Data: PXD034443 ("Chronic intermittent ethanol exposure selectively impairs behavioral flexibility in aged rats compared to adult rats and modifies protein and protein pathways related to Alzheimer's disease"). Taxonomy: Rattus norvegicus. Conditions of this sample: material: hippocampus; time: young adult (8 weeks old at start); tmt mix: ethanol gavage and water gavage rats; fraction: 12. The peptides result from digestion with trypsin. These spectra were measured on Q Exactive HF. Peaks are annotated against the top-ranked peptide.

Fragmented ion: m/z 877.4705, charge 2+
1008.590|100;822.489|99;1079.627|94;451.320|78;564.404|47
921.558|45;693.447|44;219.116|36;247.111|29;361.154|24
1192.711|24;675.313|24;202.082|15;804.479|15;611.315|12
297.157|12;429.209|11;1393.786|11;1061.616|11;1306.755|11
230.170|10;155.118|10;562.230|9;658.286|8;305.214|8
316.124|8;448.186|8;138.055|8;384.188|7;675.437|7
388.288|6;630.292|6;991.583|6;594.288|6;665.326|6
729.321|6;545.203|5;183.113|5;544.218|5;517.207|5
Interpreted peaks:
451.320	y1
564.404	y2
693.447	y3
822.489	y4
921.558	y5
1008.590	y6
1079.627	y7
1192.711	y8
1306.755	y9
1393.786	y10
247.111	b2
361.154	b3
448.186	b4
562.230	b5
675.313	b6
675.437	y3-H2O
804.479	y4-H2O
1061.616	y7-H2O
183.113	b2-CH4SO
297.157	b3-CH4SO
384.188	b4-CH4SO
544.218	b5-H2O
545.203	b5-NH3
611.315	b6-CH4SO
658.286	b6-NH3
729.321	b7-NH3
219.116	a2
202.082	internal NS
316.124	internal NSN
429.209	internal NSNL
305.214	whole tag
Ranked matches: {"M[+15.9949]VNSNLASVEELK[+304.2071]": "very high"}
Modified residues: oxidation on M1 and a TMTpro tag on K13; Chemical formula: C68[13C]7H129N17[15N]2O26S; Theoretical neutral mass: 1752.9252 Da; Matched intensity: 93%; Bonds covered: 11 of 12; Neutral mass: 1752.926 Da; Order not fixed by the main ion series: M1-V2